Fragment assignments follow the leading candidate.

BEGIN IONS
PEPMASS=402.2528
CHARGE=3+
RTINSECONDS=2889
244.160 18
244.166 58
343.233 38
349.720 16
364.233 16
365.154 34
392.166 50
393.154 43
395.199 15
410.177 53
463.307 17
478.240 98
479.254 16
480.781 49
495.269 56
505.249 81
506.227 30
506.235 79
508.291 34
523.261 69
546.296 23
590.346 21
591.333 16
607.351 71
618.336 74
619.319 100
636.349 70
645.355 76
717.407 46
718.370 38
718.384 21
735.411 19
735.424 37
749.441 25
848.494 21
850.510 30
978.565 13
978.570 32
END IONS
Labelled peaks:
ion	m/z
y2	244.166
y3	343.233
int HII	364.233
int QGSH	410.177
y9-H2O^2	480.781
b6-H2O	618.336
b6-NH3	619.319
b6	636.349
b7	749.441
y8	850.510
y9	978.570
Match: LIQGSHIIVPK 99%
Calculated mass: 1203.7339 Da | Precursor mass error: +2.2 ppm | Cleavages seen: 6 of 10 | Measured neutral mass: 1203.737 Da

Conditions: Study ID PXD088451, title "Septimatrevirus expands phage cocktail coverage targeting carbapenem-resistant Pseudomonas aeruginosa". Cleaved with trypsin. Source instrument: timsTOF HT.